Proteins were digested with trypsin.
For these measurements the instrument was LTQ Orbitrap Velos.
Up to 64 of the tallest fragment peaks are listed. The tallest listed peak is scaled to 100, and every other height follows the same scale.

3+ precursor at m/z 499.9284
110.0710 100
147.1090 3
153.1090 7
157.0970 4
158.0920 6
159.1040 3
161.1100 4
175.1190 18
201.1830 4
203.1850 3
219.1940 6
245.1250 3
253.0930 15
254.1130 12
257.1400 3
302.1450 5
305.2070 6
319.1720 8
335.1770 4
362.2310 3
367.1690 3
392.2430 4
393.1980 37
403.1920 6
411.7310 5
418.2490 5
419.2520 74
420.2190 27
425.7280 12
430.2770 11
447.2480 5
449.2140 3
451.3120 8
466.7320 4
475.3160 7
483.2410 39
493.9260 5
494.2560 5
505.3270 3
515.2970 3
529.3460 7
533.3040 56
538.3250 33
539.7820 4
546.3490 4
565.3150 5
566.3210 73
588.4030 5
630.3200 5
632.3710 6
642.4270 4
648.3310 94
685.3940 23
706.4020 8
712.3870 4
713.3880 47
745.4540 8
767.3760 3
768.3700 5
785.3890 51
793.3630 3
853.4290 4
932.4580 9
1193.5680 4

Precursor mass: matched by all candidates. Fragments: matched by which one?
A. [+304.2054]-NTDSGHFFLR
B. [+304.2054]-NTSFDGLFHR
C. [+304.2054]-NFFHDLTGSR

Pick C, [+304.2054]-NFFHDLTGSR. Matches among the b and y ions: 2 for A, 2 for B and 15 for C.

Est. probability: 0.99
Assigned peaks: 110.0710 (imm(H)) | 648.3310 (y6+) | 419.2520 (b1+) | 566.3210 (b2+) | 533.3040 (y5+) | 785.3890 (y7+) | 713.3880 (b3+) | 483.2410 (b5++) | 393.1980 (y7++) | 538.3250 (a2+) | 420.2190 (y4+) | 685.3940 (a3+) | 175.1190 (y1+) | 253.0930 (internal HD) | 425.7280 (b4++) | 932.4580 (y8+) | 319.1720 (y3+) | 403.1920 (y4-NH3+) | 158.0920 (y1-NH3+) | 494.2560 (precursor-NH3+++) | 493.9260 (precursor-H2O+++) | 302.1450 (y3-NH3+) | 768.3700 (y7-NH3+) | 630.3200 (y6-H2O+) | 539.7820 (b6++) | 466.7320 (y8++) | 767.3760 (y7-H2O+) | 515.2970 (y5-H2O+) | 245.1250 (y2-NH3+)